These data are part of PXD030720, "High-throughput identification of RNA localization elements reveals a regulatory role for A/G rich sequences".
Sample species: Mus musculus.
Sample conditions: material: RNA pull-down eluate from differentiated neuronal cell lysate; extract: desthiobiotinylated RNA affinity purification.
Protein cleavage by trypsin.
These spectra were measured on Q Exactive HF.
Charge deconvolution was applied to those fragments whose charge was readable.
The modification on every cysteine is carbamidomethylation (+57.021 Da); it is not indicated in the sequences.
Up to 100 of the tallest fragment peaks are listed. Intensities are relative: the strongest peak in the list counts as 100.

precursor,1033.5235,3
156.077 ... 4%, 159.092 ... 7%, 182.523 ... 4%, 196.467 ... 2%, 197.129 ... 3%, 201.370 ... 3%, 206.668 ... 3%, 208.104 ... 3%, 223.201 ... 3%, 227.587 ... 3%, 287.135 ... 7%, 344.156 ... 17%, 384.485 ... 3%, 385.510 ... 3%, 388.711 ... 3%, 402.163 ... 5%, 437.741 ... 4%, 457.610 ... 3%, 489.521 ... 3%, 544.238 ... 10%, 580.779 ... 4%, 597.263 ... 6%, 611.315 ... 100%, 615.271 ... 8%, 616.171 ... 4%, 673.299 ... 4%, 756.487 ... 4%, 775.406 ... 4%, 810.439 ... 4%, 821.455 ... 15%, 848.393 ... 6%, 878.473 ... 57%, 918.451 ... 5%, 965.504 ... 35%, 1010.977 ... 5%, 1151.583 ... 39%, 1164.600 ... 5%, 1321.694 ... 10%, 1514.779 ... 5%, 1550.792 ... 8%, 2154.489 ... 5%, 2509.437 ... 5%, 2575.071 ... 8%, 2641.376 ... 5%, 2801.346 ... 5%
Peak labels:
y1: 156.077
y3: 344.156
y6: 611.315
y8: 821.455
y9: 878.473
y10: 965.504
y11: 1151.583
y13: 1321.694
y15: 1550.792
b6: 544.238
b7: 615.271
b7-H2O: 597.263
b10-H2O: 848.393
TQG internal: 287.135
SEGQ internal: 402.163
imm. W: 159.092
Ranked matches: {"ASEGQAAGPPIAGQEALTQGLWSGPLPGLTSH": "90%"}
Monoisotopic mass: 3097.5469 Da; Error: +0.6 ppm; Cleavages seen: 11 of 31; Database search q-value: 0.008; Protein match: Processing of 1, ribonuclease P/MRP family, (S. cerevisiae) (Pop1, Q8K205); Protein positions: 948-979; Specificity: one end was not made by the enzyme